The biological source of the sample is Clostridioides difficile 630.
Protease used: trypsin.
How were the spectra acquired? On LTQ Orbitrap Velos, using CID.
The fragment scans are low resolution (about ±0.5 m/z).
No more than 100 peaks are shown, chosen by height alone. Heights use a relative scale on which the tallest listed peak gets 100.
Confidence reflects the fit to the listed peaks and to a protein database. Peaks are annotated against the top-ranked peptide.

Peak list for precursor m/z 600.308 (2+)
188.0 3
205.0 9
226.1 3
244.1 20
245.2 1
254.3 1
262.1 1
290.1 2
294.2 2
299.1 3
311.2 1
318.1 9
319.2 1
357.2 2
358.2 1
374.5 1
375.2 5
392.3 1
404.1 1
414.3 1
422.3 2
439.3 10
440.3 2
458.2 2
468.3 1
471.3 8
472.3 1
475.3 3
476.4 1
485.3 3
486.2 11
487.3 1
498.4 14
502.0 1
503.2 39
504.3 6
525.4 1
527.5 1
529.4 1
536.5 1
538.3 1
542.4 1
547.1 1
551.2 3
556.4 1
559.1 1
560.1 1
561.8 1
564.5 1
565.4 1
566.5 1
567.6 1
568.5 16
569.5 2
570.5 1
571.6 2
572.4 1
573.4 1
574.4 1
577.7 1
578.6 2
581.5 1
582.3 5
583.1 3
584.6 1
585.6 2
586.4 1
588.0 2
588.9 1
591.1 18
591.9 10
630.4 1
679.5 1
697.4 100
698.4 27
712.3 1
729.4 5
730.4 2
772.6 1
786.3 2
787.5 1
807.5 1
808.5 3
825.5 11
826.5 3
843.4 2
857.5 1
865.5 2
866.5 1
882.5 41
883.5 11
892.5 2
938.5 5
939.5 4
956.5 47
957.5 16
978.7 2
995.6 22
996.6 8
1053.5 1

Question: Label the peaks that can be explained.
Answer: 188.0 (b2-NH3+); 205.0 (b2+); 226.1 (y2-H2O+); 244.1 (y2+); 290.1 (a3+); 318.1 (b3+); 375.2 (b4+); 471.3 (y5+); 472.3 (y5+ isotope); 475.3 (a5+); 485.3 (b5-H2O+); 486.2 (b5-NH3+); 487.3 (b5-NH3+ isotope); 498.4 (y10++); 503.2 (b5+); 504.3 (b5+ isotope); 591.1 (precursor-H2O++); 697.4 (y7+); 698.4 (y7+ isotope); 729.4 (b7+); 730.4 (b7+ isotope); 786.3 (b8+); 787.5 (b8+ isotope); 808.5 (y8-NH3+); 825.5 (y8+); 843.4 (b9+); 882.5 (y9+); 883.5 (y9+ isotope); 938.5 (b10-H2O+); 956.5 (b10+); 957.5 (b10+ isotope); 995.6 (y10+); 996.6 (y10+ isotope)

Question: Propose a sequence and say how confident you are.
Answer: GM(ox)IGQPEGGIPK [confident]

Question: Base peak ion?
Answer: That's y7+ at m/z 697.4, in other words the last 7 residues (PEGGIPK), charge 1+.

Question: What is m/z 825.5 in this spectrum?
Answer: The peak at m/z 825.5 is y8+: the last 8 residues (QPEGGIPK), charge 1+.